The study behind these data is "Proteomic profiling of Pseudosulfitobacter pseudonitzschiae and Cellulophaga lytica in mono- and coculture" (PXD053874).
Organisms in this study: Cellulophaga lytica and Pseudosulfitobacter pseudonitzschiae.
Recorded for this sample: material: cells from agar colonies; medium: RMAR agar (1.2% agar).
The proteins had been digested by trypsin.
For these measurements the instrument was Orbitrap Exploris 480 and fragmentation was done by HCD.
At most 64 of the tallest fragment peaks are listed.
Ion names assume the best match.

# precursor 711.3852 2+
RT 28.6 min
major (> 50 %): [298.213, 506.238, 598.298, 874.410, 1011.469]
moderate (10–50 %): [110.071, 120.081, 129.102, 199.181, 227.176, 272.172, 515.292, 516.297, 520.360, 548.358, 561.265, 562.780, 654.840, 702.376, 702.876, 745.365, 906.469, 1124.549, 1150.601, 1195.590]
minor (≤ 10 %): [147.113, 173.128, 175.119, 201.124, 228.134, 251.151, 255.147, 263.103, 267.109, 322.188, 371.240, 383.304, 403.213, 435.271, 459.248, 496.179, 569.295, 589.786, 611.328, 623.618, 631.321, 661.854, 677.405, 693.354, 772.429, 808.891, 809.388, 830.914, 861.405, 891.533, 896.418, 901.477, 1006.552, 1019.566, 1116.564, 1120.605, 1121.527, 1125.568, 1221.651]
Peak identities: 110.071 immonium H | 175.119 y1 | 199.181 a2 | 227.176 b2 | 251.151 int. LH | 255.147 y2-17 | 267.109 int. HE | 272.172 y2 | 298.213 b3 | 322.188 int. ALH | 403.213 y3 | 435.271 int. LALH | 496.179 int. HEND | 506.238 y8^2+ | 516.297 y4 | 520.360 a5 | 548.358 b5 | 562.780 y9^2+ | 589.786 y10-17^2+ | 598.298 y10^2+ | 631.321 y5 | 654.840 y11^2+ | 677.405 b6 | 702.376 precursor-18^2+ | 702.876 precursor-17^2+ | 745.365 y6 | 874.410 y7 | 906.469 b8 | 1011.469 y8 | 1124.549 y9 | 1150.601 b10 | 1195.590 y10
Likeliest peptide: LLALHENDLMPR (very strong)
PTMs: none
Mass error: +4.3 ppm
Intensity explained: 79%
Bonds covered: 11 of 11
Species: Cellulophaga lytica
Precursor neutral mass: 1420.756 Da
Order not fixed by the main ion series: none